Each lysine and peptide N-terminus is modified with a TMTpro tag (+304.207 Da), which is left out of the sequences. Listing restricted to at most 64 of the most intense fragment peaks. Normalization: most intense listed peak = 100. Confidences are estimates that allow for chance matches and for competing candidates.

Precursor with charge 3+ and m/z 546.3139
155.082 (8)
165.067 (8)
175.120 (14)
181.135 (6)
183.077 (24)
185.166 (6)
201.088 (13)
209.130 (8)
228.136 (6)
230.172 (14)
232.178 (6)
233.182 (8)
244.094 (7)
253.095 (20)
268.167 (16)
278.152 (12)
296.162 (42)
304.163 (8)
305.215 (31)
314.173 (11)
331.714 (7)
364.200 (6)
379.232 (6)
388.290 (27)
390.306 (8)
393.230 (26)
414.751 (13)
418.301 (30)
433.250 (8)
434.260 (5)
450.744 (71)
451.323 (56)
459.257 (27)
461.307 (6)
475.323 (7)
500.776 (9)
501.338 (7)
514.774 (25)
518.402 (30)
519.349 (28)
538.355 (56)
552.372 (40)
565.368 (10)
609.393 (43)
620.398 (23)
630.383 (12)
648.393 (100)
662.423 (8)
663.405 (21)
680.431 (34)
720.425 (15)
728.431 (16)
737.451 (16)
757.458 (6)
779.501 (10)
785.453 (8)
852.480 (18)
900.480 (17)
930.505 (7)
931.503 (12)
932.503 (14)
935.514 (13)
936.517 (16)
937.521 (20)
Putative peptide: LTEHDQASK
Confidence in the match: confident, 99%
Other contenders: n/a
Modified residues: only the fixed ones
Error: +7.4 ppm
Matched intensity: 52%
Bond coverage: 8 of 8
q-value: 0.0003
Protein: Nuclear mitotic apparatus protein 1 (Numa1, E9Q7G0)
Taxon: Mus musculus
Peak assignments: {"244.094": "int DQ", "253.095": "int HD", "305.215": "intact tag", "390.306": "a1+", "393.230": "b4++", "418.301": "b1+", "450.744": "b5++", "451.323": "y1+", "501.338": "b2-H2O+", "514.774": "b6++", "519.349": "b2+", "538.355": "y2+", "609.393": "y3+", "620.398": "a3+", "630.383": "b3-H2O+", "648.393": "b3+", "720.425": "y4-NH3+", "737.451": "y4+", "757.458": "a4+", "785.453": "b4+", "852.480": "y5+", "900.480": "b5+"}

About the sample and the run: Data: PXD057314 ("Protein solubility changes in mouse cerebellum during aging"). Taxonomy: Mus musculus. Sample details: run type: fraction series; material: cerebellum; fraction: 64. The enzyme used for digestion was trypsin. Spectra were acquired by HCD fragmentation; the instrument was Orbitrap Exploris 480.